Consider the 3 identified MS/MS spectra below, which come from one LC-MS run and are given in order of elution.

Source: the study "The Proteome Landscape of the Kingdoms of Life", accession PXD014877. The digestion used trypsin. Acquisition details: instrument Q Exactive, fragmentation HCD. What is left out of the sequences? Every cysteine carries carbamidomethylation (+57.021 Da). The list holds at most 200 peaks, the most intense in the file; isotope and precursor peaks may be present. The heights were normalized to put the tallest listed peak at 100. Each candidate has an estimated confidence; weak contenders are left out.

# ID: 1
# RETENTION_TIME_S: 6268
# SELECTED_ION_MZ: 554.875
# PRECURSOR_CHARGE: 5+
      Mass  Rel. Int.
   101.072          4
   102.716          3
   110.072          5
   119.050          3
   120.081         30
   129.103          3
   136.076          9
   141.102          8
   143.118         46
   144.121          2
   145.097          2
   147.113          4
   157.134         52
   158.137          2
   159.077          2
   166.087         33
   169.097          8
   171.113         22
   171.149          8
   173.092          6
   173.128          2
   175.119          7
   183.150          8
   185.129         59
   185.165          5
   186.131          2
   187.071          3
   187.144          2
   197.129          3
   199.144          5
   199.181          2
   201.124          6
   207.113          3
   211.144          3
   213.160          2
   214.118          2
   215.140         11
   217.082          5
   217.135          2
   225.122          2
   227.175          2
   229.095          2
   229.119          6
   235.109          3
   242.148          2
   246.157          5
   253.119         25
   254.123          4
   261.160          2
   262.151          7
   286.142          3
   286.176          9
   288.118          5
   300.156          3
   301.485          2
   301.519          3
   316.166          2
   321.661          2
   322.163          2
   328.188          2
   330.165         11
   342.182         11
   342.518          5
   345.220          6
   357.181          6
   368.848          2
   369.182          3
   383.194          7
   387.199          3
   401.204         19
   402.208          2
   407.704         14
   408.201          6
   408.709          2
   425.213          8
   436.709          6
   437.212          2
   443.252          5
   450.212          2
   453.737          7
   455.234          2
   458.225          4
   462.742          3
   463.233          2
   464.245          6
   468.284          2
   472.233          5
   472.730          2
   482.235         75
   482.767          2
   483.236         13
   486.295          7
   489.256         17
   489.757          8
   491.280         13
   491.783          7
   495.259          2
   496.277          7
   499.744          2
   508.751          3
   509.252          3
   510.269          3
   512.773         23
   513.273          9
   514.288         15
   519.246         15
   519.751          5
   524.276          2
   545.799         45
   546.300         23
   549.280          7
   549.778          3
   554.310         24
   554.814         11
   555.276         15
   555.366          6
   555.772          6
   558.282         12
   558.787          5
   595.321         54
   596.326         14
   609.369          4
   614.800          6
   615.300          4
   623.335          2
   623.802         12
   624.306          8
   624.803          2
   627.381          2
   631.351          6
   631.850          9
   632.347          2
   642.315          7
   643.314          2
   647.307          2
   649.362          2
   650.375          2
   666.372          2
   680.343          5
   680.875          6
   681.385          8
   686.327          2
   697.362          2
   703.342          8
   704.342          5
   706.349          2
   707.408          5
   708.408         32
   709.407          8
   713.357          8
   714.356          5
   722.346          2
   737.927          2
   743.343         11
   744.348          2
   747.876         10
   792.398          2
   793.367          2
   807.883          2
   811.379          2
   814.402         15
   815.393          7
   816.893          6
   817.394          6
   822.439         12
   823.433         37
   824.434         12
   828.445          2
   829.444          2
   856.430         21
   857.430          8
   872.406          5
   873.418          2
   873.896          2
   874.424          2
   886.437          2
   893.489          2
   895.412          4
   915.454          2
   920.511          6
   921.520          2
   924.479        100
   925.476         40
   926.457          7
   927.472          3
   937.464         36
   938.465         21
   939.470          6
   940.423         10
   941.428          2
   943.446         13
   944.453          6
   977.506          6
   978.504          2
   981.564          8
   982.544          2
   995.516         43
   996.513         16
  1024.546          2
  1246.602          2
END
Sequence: EIQNASHHVVMITGDNPLTACHVAR (90%)
Bond coverage: 13 of 24; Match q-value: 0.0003; Protein: Endoplasmic reticulum transmembrane helix translocase (ATP13A1, A0A8V0XGA8)
Peak identities:
- y9^2+, 512.773
- y7, 814.402
- y7^2+, 407.704
- b10^2+, 558.282
- b11^2+, 623.802
- y9^3+, 342.182
- a2, 215.140
- y9^2+ iso1, 513.273
- y6, 713.357
- b11^2+ iso1, 624.306
- b10-18^2+, 549.280
- y5, 642.315
- y1, 175.119
- y8^2+, 464.245
- y3, 345.220
- b15^2+, 816.893
- y6^2+, 357.181
- b11-18^2+, 614.800
- b15^2+ iso1, 817.394
- immonium H, 110.072
- b10^2+ iso1, 558.787
- y9^3+ iso1, 342.518
- y2, 246.157
- y6 iso1, 714.356
- b12^2+, 680.343
- b11-18^2+ iso1, 615.300
- immonium Q, 101.072
- y8, 927.472
- b9^2+, 508.751
- b9^2+ iso1, 509.252
- b10-18^2+ iso1, 549.778
- b13-17^2+, 722.346
- y12-17^2+, 647.307
- b11^2+ iso2, 624.803
- b8-18^2+, 450.212
- y5 iso1, 643.314
- b15-18^2+, 807.883
- b2-18, 225.122
- y8-18^2+, 455.234
- b11, 1246.602
- b9-18^2+, 499.744
- y5^2+, 321.661
- y13^2+, 706.349
- y9, 1024.546

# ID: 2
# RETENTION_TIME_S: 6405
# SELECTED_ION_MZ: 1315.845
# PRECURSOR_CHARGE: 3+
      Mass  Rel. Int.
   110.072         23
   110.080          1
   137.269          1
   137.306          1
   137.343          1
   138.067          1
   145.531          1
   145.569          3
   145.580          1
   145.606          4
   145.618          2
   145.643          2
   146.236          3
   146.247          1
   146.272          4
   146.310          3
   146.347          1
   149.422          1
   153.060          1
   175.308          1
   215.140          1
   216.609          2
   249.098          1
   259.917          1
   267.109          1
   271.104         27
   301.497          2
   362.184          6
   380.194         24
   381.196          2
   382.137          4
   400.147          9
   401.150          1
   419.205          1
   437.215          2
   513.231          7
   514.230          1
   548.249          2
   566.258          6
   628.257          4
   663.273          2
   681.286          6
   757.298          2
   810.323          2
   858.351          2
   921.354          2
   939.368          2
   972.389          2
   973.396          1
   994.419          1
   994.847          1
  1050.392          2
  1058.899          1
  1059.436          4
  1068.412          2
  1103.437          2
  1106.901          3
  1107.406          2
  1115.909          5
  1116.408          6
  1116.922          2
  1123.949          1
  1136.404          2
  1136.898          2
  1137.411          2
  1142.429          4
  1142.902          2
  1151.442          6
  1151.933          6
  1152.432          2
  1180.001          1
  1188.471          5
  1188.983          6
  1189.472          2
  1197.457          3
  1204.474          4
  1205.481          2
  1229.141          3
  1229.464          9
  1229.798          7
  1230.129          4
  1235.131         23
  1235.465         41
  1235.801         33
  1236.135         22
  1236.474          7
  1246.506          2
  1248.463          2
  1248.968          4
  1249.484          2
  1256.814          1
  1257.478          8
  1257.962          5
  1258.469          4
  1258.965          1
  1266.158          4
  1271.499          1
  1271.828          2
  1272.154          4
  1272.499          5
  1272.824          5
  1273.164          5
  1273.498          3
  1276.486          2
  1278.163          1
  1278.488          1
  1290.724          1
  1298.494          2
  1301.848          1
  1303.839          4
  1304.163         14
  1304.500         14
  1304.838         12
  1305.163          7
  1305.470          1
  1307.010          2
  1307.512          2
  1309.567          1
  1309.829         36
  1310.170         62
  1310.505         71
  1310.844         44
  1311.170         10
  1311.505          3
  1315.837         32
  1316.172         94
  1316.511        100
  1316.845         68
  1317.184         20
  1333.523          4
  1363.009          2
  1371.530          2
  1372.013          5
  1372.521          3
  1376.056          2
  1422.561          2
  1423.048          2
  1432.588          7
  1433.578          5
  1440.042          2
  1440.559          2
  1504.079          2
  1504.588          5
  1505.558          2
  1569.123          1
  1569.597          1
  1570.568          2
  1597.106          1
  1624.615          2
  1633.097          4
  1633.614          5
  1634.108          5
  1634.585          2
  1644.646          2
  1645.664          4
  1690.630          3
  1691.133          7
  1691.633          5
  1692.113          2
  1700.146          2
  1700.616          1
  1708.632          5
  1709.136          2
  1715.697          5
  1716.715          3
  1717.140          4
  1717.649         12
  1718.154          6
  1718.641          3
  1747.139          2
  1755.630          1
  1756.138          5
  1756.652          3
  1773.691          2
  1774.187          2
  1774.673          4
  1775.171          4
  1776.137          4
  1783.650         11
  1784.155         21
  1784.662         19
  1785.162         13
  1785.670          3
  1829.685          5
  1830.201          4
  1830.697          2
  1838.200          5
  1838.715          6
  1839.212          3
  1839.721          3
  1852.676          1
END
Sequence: ELHGEDEEEEEEDEEMRDAPDVETMNTEDIEHD (99%)
Bond coverage: 26 of 32; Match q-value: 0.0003; Protein: Protein phosphatase 1 regulatory inhibitor subunit 2 (PPP1R2, A0A8V0YUF9)
Peak identities:
- precursor^3+ iso2, 1316.511
- precursor^3+ iso1, 1316.172
- precursor-18^3+ iso2, 1310.505
- precursor^3+ iso3, 1316.845
- precursor-18^3+ iso1, 1310.170
- precursor-18^3+ iso3, 1310.844
- y31^3+ iso1, 1235.465
- precursor-18^3+, 1309.829
- y31^3+ iso2, 1235.801
- precursor^3+, 1315.837
- y2, 271.104
- b3, 380.194
- immonium H, 110.072
- y31^3+, 1235.131
- y31^3+ iso3, 1236.135
- y30^2+ iso1, 1784.155
- y30^2+ iso2, 1784.662
- y30^2+ iso3, 1785.162
- b29^2+ iso1, 1717.649
- y30^2+, 1783.650
- y3, 400.147
- b21^2+, 1257.478
- y4, 513.231
- y12, 1432.588
- y28^2+ iso1, 1691.133
- b19^2+, 1151.442
- b3-18, 362.184
- y20^2+ iso1, 1188.983
- b29^2+ iso2, 1718.154
- b6, 681.286
- b31^2+ iso1, 1838.715
- b5, 566.258
- b18^2+ iso1, 1116.408
- y12 iso1, 1433.578
- b18^2+, 1115.909
- y32^3+ iso1, 1273.164
- y28^2+ iso2, 1691.633
- b29-17^2+, 1708.632
- y15, 1715.697
- y20^2+, 1188.471
- b31-17^2+, 1829.685
- y32^3+, 1272.824
- y25^2+ iso1, 1504.588
- b31^2+, 1838.200
- y27^2+, 1633.097
- b29^2+, 1717.140
- y3-18, 382.137
- b31-17^2+ iso1, 1830.201
- b19-18^2+, 1142.429
- y10, 1204.474
- b21-17^2+, 1248.968
- y18^2+, 1059.436
- y5, 628.257
- y11, 1333.523
- b10, 1197.457
- b18-18^2+, 1106.901
- y28^2+, 1690.630
- b31^2+ iso2, 1839.212
- b31^2+ iso3, 1839.721
- y32^3+ iso2, 1273.498
- y7, 858.351
- b3 iso1, 381.196
- b9-18, 1050.392
- b21-18^2+, 1248.463
- b23^2+, 1371.530
- b29-17^2+ iso1, 1709.136
- b13, 1570.568
- b22^2+ iso1, 1307.512
- b9, 1068.412
- b8, 939.368
- y8, 972.389
- b4, 437.215
- b22-17^2+, 1298.494
- y9, 1103.437
- b30^2+ iso1, 1774.187
- b7, 810.323
- b6-18, 663.273
- b31-17^2+ iso2, 1830.697
- y14, 1644.646
- b19-17^2+, 1142.902
- b23-17^2+, 1363.009
- y27-17^2+, 1624.615
- b18-18^2+ iso1, 1107.406
- b30^2+, 1773.691
- b8-18, 921.354
- y25^2+, 1504.079
- y6, 757.298
- b22^2+, 1307.010
- b5-18, 548.249
- y10 iso1, 1205.481
- int(EH), 267.109
- y3 iso1, 401.150
- y8 iso1, 973.396
- a2, 215.140
- b4-18, 419.205
- y19^2+, 1123.949
- y4 iso1, 514.230
- int(EH-18), 249.098

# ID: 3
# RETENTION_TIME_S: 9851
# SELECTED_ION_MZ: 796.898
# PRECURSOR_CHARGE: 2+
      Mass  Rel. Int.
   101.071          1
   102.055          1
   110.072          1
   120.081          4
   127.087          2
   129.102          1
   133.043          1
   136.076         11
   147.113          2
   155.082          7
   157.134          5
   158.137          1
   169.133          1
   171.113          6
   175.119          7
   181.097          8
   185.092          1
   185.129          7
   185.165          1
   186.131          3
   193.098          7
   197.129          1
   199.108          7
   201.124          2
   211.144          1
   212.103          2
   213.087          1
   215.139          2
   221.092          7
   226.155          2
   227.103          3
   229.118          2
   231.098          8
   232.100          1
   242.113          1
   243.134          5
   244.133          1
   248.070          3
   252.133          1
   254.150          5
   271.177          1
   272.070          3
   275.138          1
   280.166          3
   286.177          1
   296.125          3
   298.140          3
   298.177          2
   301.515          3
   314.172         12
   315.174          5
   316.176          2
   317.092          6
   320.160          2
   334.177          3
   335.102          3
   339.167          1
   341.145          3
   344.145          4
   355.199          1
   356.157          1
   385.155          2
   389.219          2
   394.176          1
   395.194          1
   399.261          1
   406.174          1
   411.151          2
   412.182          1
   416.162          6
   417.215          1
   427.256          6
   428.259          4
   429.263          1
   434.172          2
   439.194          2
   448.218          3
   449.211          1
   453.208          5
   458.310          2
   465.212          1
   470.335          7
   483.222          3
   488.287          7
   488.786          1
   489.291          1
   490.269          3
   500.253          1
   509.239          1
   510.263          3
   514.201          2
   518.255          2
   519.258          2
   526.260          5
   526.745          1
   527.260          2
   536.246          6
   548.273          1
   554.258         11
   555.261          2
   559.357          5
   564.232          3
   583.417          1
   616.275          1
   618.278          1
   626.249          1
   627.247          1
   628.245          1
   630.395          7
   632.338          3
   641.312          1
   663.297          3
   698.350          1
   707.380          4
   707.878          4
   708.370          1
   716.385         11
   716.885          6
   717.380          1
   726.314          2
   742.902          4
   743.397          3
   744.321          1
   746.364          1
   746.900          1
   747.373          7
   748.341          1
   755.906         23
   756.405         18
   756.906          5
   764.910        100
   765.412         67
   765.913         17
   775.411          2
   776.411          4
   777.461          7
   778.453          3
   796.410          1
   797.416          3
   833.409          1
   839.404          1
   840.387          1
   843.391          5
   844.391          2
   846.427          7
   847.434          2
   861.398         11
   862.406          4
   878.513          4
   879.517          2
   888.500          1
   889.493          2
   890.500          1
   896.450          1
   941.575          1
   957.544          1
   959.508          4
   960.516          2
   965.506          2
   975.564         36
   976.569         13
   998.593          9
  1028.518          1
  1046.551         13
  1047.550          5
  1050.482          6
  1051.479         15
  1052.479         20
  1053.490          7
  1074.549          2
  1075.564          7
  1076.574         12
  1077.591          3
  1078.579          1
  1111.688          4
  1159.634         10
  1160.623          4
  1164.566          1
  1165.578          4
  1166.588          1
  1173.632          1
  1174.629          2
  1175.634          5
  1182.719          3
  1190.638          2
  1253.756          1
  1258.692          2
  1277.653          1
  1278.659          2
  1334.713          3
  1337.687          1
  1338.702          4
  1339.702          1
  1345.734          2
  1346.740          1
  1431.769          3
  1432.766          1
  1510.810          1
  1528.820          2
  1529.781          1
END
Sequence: CSSVLSLVDLAGSER (90%)
Bond coverage: 10 of 14; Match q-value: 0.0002
Peak identities:
- y10, 1046.551
- y11, 1159.634
- b7, 747.373
- y1, 175.119
- b3-18, 317.092
- b4-18, 416.162
- y10 iso1, 1047.550
- y14-18^2+, 707.878
- y9, 959.508
- b2, 248.070
- b3, 335.102
- y6, 632.338
- y4, 448.218
- y13, 1345.734
- y5, 519.258
- b10, 1074.549
- y12, 1258.692
- y9 iso1, 960.516
- b4, 434.172
- y14-17^2+, 708.370
- a1, 133.043
- immonium E, 102.055
- a4, 406.174
- y13 iso1, 1346.740
- b6-18, 616.275
Probable co-eluting peptide: GPVYVGELPQDFLR, 2+, precursor 795.42. Ions: b2 155.082, b3 254.150, b4 417.215, y6 775.411, y7 888.500, y10 1173.632